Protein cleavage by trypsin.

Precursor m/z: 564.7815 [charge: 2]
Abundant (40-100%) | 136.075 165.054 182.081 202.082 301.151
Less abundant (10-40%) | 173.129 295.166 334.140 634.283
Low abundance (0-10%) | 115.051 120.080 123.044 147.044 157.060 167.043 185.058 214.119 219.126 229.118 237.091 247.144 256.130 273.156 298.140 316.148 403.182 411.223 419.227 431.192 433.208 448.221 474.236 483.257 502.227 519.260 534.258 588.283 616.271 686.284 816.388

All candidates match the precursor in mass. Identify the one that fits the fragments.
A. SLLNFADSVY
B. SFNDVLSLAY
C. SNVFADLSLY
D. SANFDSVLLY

Final answer: C, SNVFADLSLY.

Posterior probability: 99%
Matched peaks:
- y1, 182.08
- b2, 202.08
- Y immonium, 136.08
- b3, 301.15
- y2, 295.17
- int. FAD, 334.14
- b6, 634.28
- b4, 448.22
- int. DLS-H2O, 298.14
- b5-NH3, 502.23
- b5, 519.26
- F immonium, 120.08
- b2-NH3, 185.06
- b6-H2O, 616.27
- int. DLS, 316.15
- b8-H2O, 816.39
- int. VFAD, 433.21
- b4-NH3, 431.19
- a3, 273.16
- int. VF, 247.14
- int. NV, 214.12
- int. DL, 229.12